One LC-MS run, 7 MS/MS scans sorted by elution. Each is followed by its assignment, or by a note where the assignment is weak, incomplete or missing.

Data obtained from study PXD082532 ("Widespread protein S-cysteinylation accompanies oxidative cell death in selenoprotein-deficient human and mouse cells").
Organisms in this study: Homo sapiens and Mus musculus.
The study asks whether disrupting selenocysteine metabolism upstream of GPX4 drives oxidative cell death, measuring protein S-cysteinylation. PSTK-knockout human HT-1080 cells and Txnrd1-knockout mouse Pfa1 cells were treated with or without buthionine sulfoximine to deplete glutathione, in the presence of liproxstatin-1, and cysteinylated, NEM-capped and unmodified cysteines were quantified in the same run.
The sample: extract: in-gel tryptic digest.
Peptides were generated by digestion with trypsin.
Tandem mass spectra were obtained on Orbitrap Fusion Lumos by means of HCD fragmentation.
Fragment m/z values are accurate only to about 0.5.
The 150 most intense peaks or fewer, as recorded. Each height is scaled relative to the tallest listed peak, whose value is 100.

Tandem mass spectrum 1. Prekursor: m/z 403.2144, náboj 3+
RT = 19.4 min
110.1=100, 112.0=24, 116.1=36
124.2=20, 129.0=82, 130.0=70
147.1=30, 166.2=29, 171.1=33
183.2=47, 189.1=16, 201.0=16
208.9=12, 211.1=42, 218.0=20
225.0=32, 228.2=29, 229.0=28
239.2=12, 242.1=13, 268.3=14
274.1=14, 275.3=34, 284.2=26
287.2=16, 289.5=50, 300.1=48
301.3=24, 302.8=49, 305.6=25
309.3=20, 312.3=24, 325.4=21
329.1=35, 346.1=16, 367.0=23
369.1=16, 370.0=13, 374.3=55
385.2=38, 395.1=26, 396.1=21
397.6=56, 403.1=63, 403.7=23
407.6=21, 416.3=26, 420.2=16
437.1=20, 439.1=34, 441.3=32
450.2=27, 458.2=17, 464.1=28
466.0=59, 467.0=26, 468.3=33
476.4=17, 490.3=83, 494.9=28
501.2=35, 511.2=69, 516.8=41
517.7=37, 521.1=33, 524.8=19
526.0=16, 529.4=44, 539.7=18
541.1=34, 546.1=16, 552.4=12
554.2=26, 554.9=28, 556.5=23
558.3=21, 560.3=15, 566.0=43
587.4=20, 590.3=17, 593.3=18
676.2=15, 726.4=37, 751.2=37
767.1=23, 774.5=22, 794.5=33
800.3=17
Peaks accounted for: -
Hits: no reliable match

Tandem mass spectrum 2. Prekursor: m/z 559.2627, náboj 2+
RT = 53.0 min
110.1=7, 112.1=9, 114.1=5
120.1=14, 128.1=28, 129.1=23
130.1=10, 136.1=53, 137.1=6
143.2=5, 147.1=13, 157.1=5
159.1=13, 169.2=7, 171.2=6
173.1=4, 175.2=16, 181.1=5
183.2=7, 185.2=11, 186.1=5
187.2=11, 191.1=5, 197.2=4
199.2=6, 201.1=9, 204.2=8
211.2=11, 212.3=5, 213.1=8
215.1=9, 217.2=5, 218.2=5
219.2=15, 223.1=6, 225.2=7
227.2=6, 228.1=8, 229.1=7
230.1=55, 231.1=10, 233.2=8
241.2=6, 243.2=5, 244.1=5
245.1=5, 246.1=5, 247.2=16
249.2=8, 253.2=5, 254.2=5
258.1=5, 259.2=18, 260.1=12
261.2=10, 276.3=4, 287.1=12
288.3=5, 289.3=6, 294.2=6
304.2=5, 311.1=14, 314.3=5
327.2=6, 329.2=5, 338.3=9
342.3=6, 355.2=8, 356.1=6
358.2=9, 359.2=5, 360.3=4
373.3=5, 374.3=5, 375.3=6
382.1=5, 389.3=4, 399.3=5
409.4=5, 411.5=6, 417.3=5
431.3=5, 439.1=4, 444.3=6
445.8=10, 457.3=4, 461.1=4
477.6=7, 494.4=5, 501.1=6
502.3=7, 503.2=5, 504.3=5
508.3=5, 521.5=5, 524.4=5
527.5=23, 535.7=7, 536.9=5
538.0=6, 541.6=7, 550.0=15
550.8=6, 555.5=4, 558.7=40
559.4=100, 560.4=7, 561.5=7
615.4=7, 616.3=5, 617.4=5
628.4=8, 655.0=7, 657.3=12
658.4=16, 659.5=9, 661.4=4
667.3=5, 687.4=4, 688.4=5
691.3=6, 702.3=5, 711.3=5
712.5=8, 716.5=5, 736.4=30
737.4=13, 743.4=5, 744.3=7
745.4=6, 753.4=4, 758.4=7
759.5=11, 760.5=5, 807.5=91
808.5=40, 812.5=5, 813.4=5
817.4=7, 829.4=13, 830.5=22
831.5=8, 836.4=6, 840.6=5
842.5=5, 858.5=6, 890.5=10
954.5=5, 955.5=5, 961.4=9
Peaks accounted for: -
Hits: no peptide assigned

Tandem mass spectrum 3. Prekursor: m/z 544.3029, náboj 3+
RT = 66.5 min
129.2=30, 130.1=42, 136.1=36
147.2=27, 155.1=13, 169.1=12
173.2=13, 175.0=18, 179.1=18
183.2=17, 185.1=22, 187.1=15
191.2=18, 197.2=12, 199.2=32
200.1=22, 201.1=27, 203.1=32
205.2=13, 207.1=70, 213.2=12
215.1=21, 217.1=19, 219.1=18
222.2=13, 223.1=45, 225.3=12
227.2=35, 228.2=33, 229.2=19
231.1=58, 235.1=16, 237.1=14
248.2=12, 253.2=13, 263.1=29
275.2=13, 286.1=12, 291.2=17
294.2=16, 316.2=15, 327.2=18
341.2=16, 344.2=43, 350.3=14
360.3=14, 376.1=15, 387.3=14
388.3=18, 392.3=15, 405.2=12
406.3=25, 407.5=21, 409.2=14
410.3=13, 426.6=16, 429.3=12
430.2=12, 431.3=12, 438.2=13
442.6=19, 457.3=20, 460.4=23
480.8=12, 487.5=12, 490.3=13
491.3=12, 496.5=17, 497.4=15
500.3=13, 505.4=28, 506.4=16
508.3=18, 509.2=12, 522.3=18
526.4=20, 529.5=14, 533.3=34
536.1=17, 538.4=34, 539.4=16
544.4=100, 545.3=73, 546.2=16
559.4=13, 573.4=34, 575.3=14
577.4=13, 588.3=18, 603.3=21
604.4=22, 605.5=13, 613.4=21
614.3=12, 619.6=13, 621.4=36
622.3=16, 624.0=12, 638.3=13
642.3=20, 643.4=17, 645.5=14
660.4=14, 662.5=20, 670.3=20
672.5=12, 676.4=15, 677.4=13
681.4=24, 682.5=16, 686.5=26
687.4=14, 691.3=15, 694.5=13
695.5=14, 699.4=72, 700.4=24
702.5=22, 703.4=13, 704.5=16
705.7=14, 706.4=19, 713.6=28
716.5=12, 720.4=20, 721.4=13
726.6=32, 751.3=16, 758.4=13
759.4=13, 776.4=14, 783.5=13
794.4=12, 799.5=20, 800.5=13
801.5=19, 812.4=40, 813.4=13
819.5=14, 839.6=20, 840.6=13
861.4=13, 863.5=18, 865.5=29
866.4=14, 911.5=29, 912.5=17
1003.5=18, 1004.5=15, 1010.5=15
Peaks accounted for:
136.1  immonium Y
175.0  y(1)
316.2  b(2)
392.3  b(7)^2+
460.4  y(8)^2+
526.4  b(4)
538.4  parent-H2O^3+
621.4  y(5)
622.3  y(5) isotope
672.5  b(12)^2+
720.4  y(6)
911.5  b(8)
912.5  b(8) isotope
1010.5  b(9)
Hits:
* EWPLEGAKVYLGIR, probability 0.65

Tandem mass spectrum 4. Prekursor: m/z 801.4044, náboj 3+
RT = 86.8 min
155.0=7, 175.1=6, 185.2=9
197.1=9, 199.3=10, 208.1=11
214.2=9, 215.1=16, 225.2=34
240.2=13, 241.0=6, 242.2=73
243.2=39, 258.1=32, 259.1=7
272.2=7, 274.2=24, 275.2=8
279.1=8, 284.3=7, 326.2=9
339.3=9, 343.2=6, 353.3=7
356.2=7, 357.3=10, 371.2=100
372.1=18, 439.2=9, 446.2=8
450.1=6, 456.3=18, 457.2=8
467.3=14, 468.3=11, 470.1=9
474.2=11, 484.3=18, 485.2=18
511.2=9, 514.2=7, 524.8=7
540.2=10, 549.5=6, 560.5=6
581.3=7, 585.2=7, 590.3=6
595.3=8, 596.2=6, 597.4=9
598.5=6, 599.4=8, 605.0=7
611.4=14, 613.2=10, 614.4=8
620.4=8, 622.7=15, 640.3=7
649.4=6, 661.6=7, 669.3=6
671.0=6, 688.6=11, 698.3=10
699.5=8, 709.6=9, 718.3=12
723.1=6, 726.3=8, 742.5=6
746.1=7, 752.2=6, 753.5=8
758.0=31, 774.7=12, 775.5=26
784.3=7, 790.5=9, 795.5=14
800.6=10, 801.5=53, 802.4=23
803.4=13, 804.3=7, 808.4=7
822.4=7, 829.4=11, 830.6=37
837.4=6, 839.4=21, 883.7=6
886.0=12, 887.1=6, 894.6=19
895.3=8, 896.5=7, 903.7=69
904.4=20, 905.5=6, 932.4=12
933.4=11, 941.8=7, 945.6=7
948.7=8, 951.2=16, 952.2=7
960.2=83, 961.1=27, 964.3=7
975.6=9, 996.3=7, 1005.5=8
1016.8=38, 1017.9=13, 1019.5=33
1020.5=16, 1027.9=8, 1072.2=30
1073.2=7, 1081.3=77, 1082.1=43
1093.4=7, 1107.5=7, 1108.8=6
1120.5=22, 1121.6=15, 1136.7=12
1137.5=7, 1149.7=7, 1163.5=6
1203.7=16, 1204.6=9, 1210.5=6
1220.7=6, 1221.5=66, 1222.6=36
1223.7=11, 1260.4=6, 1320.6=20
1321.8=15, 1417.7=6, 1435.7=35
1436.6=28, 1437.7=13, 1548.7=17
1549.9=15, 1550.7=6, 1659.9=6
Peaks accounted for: -
Hits: unidentified

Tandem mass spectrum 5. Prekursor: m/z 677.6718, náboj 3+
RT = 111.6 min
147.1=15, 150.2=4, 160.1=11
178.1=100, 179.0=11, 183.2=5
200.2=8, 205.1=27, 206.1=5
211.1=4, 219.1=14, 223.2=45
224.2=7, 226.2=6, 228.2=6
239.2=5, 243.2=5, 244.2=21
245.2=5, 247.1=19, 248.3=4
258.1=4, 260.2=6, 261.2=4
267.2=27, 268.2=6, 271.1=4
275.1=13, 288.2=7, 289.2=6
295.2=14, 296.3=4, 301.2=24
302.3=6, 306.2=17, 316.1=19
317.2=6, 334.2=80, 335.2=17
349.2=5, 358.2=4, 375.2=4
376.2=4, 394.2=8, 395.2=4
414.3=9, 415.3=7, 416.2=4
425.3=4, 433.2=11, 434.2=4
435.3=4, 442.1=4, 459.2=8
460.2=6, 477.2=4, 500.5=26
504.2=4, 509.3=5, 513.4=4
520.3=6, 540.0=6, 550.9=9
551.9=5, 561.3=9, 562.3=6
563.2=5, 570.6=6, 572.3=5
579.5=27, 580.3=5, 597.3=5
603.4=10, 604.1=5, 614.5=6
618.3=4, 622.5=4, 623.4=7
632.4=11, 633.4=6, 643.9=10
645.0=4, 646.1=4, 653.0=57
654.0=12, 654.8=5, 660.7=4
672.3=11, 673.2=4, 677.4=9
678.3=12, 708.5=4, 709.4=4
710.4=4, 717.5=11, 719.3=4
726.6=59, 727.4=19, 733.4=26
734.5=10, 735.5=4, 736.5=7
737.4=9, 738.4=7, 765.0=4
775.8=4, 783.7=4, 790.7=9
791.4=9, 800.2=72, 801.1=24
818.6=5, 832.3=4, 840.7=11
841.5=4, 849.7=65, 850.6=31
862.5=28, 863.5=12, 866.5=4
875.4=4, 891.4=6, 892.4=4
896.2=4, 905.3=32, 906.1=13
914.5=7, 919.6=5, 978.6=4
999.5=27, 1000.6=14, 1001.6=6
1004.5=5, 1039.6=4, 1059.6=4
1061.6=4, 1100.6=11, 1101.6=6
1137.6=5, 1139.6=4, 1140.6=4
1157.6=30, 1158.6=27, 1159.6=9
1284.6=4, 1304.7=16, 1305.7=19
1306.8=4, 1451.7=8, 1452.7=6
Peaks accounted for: -
Hits: unknown

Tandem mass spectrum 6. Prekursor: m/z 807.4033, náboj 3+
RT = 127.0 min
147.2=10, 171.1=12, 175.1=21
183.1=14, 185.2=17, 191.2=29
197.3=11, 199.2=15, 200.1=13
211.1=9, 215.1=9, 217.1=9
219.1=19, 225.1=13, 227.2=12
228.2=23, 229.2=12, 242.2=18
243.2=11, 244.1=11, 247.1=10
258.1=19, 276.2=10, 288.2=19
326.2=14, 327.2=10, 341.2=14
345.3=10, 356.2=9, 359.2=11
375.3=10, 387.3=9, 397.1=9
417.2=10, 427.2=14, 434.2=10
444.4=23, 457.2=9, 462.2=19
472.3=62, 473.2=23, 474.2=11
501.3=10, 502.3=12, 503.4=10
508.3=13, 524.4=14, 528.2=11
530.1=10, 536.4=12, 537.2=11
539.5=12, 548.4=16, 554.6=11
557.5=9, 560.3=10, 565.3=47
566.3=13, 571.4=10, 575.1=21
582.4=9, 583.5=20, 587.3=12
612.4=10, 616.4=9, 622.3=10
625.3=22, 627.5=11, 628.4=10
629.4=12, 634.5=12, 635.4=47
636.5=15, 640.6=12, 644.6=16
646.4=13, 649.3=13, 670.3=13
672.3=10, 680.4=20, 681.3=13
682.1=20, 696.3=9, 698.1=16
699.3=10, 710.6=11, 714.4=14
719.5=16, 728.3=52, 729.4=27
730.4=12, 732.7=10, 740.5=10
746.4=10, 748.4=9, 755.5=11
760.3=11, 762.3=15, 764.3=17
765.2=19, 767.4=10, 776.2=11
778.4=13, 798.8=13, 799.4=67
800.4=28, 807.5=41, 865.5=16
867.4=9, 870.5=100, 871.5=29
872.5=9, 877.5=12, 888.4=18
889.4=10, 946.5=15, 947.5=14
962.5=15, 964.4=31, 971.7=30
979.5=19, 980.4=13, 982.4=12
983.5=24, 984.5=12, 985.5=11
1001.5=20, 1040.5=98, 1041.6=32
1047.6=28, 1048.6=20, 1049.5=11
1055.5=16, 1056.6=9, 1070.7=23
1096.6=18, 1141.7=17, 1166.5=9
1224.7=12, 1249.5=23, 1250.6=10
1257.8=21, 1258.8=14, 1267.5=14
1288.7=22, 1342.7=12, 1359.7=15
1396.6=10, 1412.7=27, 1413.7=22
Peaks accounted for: -
Hits: none found

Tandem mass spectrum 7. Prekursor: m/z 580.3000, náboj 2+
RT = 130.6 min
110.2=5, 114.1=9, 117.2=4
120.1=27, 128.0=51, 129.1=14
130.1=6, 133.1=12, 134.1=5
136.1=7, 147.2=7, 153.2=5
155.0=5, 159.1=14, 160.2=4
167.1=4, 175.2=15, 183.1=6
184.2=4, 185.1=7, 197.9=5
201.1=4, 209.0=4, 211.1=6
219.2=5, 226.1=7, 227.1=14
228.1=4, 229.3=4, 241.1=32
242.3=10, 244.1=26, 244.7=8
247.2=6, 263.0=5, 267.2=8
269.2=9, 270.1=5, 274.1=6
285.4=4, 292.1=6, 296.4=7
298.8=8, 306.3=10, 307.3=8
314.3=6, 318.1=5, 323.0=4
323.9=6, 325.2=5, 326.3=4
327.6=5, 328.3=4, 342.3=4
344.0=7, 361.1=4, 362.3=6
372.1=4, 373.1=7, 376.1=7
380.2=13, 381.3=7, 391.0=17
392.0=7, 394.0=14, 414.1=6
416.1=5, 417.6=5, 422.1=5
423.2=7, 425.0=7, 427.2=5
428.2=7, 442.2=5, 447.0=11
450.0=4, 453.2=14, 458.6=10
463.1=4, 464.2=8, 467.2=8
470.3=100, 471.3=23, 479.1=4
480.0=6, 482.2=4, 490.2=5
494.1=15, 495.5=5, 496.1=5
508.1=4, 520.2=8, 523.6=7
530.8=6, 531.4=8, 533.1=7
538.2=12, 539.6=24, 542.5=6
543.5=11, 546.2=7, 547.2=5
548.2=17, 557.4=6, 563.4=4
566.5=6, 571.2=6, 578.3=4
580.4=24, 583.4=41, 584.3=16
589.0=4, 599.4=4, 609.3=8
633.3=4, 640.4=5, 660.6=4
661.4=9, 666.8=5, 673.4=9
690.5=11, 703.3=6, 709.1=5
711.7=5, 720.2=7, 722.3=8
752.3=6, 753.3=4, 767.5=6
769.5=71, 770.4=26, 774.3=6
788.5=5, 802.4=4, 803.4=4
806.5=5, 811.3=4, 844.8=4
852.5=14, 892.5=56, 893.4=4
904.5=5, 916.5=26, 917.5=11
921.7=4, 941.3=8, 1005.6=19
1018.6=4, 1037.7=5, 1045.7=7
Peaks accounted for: -
Hits: unassigned